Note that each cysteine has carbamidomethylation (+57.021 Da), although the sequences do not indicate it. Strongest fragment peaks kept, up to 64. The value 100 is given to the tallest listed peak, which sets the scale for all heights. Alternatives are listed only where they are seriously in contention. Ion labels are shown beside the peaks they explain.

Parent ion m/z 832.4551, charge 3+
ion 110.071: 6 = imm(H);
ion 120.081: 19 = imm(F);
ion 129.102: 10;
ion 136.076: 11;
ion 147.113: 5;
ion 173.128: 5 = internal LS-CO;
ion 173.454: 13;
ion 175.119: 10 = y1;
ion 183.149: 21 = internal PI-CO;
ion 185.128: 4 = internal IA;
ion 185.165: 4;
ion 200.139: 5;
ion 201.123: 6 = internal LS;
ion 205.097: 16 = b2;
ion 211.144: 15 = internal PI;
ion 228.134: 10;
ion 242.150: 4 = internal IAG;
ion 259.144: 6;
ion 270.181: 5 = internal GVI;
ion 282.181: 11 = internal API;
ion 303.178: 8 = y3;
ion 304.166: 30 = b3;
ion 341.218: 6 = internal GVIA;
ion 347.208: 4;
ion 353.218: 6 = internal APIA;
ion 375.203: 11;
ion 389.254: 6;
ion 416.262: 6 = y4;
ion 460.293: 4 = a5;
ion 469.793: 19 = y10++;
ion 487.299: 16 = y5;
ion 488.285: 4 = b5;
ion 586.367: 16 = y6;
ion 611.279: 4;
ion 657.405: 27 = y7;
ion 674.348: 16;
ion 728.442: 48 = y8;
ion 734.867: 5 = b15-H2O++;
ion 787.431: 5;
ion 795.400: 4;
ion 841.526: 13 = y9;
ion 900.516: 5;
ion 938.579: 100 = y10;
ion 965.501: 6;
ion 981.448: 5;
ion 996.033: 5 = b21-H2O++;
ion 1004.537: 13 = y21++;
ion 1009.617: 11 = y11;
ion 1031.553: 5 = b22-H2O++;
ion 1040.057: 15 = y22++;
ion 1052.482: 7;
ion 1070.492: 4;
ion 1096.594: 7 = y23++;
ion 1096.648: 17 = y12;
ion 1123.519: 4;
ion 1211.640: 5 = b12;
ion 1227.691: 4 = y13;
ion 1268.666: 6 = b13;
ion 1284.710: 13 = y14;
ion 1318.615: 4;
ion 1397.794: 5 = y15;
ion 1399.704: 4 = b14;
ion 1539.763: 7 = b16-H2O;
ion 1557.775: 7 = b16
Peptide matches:
1) FGVIAGLSDHTLGMSAPIAAVALGAR (prob. 99%)
Modifications: none; Formula: C111H183N31O32S; Error: +2.7 ppm; Bonds covered: 18 of 25; Protein's organism: Sulfurospirillum multivorans; Measured neutral mass: 2494.343 Da; Order not shown by the fragments: F1-G2, G6-T11, G24-A25

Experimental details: Species listed for the study: Sulfurospirillum multivorans and Sulfurospirillum cavolei NBRC 109482. Sample details: material: cells; extract: crude extract, short SDS gel cleanup. Digested with trypsin. Data were collected with HCD fragmentation on Orbitrap Fusion.